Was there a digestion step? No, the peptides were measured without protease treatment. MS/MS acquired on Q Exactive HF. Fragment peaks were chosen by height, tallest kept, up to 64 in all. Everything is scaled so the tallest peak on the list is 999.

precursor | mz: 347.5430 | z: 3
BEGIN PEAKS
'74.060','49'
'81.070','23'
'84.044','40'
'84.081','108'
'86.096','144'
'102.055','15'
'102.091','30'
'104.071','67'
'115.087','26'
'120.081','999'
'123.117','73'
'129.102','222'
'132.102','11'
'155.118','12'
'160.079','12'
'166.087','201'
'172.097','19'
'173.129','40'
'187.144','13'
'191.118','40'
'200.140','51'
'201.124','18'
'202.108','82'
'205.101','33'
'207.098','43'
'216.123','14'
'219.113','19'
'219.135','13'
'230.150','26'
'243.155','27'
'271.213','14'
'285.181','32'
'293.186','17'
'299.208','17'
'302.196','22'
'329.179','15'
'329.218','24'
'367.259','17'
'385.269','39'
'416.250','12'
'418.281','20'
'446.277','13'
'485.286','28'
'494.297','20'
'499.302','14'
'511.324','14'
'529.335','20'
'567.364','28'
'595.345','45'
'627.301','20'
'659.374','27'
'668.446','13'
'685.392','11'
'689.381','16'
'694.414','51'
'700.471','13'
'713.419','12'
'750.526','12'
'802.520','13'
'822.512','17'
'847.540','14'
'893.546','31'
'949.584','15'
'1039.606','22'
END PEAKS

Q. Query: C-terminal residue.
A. Residue: phenylalanine (F).

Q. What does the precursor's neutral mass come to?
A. The m/z less the proton mass (1.00728), all multiplied by 3, is 1039.607 Da.

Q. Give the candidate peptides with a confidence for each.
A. FAKVTKSLF (confident)

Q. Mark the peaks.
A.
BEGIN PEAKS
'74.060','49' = imm T
'81.070','23' = ?
'84.044','40' = ?
'84.081','108' = imm K-NH3
'86.096','144' = imm L/I
'102.055','15' = ?
'102.091','30' = ?
'104.071','67' = ?
'115.087','26' = ?
'120.081','999' = imm F
'123.117','73' = ?
'129.102','222' = ?
'132.102','11' = ?
'155.118','12' = ?
'160.079','12' = ?
'166.087','201' = y1
'172.097','19' = ?
'173.129','40' = VT-CO internal
'187.144','13' = ?
'191.118','40' = a2
'200.140','51' = AK internal
'201.124','18' = VT internal
'202.108','82' = ?
'205.101','33' = ?
'207.098','43' = ?
'216.123','14' = ?
'219.113','19' = b2
'219.135','13' = ?
'230.150','26' = TK internal
'243.155','27' = ?
'271.213','14' = ?
'285.181','32' = ?
'293.186','17' = ?
'299.208','17' = AKV internal
'302.196','22' = ?
'329.179','15' = ?
'329.218','24' = KVT internal
'367.259','17' = ?
'385.269','39' = ?
'416.250','12' = VTKS internal
'418.281','20' = a4
'446.277','13' = b4
'485.286','28' = ?
'494.297','20' = y4
'499.302','14' = ?
'511.324','14' = ?
'529.335','20' = ?
'567.364','28' = ?
'595.345','45' = y5
'627.301','20' = ?
'659.374','27' = ?
'668.446','13' = ?
'685.392','11' = ?
'689.381','16' = ?
'694.414','51' = y6
'700.471','13' = ?
'713.419','12' = ?
'750.526','12' = ?
'802.520','13' = ?
'822.512','17' = y7
'847.540','14' = ?
'893.546','31' = y8
'949.584','15' = ?
'1039.606','22' = ?
END PEAKS

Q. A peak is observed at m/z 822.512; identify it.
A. You are looking at y7 at m/z 822.512, which corresponds to the last 7 residues (KVTKSLF), charge 1+.